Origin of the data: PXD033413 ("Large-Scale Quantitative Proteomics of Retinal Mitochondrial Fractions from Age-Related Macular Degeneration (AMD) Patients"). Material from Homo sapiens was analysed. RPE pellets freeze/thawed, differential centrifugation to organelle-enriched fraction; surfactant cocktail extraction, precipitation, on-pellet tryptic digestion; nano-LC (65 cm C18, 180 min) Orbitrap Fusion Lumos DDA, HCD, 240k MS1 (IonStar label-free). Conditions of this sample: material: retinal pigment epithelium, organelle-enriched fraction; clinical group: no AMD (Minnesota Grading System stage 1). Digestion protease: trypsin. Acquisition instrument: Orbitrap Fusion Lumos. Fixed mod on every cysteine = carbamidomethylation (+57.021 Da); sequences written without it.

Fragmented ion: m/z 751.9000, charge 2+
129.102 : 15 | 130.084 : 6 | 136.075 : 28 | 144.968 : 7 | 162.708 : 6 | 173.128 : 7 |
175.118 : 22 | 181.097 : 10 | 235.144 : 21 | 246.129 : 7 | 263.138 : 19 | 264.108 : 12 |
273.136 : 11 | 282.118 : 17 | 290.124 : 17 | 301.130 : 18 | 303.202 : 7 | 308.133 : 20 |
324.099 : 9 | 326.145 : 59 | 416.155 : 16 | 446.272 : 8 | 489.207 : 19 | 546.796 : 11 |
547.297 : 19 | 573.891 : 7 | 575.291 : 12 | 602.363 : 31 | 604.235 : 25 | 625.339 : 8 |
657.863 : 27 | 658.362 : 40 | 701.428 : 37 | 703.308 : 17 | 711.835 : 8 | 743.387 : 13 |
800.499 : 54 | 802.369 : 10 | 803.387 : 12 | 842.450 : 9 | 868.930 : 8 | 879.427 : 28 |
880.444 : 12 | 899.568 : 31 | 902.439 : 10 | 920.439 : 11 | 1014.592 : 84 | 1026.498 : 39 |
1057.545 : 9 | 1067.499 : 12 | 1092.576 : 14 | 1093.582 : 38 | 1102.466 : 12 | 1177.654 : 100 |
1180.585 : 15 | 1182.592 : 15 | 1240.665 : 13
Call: STHYDVVVGVLSAR [confident, 99%]
PTMs: none | Elemental formula: C66H107N19O21 | Error: -2.3 ppm | Bonds covered: 9 of 13 | From protein: UDP-GalNAc:beta-1,3-N-acetylgalactosaminyltransferase 2 (B3GALNT2, Q8NCR0) | Residues whose order the peaks leave open: S1-T2, G9-V10, L11-A13
Fragment annotation:
y11 1177.65
y10 1014.59
b3 326.15
y8 800.50
y12++ M+1 658.36
y7 701.43
y9 899.57
y6 602.36
imm Y 136.08
y12++ 657.86
b5 604.24
y1 175.12
b3-H2O 308.13
b4 489.21
int HY 301.13
b6 703.31
int HYD 416.16
precursor-NH3++ 743.39
int HY-CO 273.14
b7 802.37
b10 1057.55
y4 446.27